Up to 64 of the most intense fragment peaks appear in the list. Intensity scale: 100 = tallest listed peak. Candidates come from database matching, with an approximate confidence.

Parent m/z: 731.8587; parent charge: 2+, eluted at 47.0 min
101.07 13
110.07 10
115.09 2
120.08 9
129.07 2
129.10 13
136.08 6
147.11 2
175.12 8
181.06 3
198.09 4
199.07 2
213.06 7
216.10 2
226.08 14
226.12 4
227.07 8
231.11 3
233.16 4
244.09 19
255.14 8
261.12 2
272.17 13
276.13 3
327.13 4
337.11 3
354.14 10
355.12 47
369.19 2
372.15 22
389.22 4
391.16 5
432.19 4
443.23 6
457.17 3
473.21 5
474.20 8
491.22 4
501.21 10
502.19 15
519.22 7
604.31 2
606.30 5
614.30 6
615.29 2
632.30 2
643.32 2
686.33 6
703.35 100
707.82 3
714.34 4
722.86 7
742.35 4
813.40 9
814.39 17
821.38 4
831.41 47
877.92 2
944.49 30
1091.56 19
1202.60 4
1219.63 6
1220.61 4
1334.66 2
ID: QDQFIQPYGNPR
Reliability: secure, 99%
Modified residues: none
Elemental formula: C65H95N19O20
Theoretical neutral mass: 1461.7001 Da
Precursor error: +1.9 ppm
Share of listed intensity explained: 83%
Bonds covered: 10 of 11
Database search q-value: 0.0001
Taxon: Dreissena polymorpha
Precursor neutral mass: 1461.703 Da
Explained peaks:
- 175.12: y1
- 272.17: y2
- 443.23: y4
- 606.30: y5
- 703.35: y6
- 831.41: y7
- 944.49: y8
- 1091.56: y9
- 1219.63: y10
- 1334.66: y11
- 244.09: b2
- 372.15: b3
- 519.22: b4
- 632.30: b5
- 255.14: y2-NH3
- 369.19: y3-NH3
- 686.33: y6-NH3
- 814.39: y7-NH3
- 1202.60: y10-NH3
- 226.08: b2-H2O
- 227.07: b2-NH3
- 354.14: b3-H2O
- 355.12: b3-NH3
- 501.21: b4-H2O
- 502.19: b4-NH3
- 614.30: b5-H2O
- 742.35: b6-H2O
- 101.07: a1
- 216.10: a2
- 491.22: a4
- 604.31: a5
- 722.86: precursor-H2O 2+
- 226.12: int(QP)
- 261.12: int(PY)
- 276.13: int(QF)
- 389.22: int(QFI)
- 391.16: int(DQF)
- 432.19: int(PYGN)
- 120.08: imm(F)
- 136.08: imm(Y)

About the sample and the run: In terms of species, the sample is from Dreissena polymorpha. The proteins had been digested by trypsin. Note that the instrument was Q Exactive HF.